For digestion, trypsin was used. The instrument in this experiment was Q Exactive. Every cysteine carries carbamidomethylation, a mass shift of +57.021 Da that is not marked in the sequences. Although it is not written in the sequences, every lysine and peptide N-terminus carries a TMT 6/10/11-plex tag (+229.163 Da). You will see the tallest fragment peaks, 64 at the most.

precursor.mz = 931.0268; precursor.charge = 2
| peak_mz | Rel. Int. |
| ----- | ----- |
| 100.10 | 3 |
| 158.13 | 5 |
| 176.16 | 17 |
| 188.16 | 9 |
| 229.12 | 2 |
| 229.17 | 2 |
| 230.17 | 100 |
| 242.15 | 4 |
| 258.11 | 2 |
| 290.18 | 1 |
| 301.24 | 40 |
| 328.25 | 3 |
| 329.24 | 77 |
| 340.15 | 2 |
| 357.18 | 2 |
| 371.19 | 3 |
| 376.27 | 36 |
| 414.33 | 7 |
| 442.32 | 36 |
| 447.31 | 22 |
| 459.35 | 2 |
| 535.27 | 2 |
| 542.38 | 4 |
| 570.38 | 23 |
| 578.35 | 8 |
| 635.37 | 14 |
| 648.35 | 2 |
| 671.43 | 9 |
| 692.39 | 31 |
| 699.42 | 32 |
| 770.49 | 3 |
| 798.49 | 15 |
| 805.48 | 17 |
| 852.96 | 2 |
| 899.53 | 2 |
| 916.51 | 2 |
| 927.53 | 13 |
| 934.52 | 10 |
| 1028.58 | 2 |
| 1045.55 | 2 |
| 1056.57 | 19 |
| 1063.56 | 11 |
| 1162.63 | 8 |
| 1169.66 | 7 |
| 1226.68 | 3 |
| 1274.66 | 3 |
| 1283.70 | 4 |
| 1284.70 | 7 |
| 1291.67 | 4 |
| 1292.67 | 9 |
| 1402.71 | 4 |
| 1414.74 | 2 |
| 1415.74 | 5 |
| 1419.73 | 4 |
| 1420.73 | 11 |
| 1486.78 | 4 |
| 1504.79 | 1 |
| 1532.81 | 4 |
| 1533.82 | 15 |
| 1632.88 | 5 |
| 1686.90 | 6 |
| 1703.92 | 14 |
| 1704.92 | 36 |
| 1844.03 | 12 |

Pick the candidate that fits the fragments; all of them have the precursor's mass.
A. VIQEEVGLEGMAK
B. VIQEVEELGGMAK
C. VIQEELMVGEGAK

Candidate B, VIQEVEELGGMAK. b and y ions that find a matching peak: 17 for A, 23 for B and 11 for C.

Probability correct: 99%
Fragment matches:
230.17 → intact tag
329.24 → b1
301.24 → a1
442.32 → b2
376.27 → y1
699.42 → b4
692.39 → y5
570.38 → b3
447.31 → y2
1056.57 → b7
805.48 → y6
798.49 → b5
635.37 → y4
927.53 → b6
1063.56 → y8
934.52 → y7
671.43 → a4
578.35 → y3
1162.63 → y9
1169.66 → b8
414.33 → a2
542.38 → a3
1532.81 → y12
1402.71 → y11-17
1291.67 → y10
242.15 → IQ internal
1419.73 → y11
1283.70 → b10
1226.68 → b9
371.19 → IQE internal
770.49 → a5
1028.58 → a7
899.53 → a6
258.11 → QE internal
916.51 → y7-18
1045.55 → y8-18
229.12 → EV internal
357.18 → QEV internal
1414.74 → b11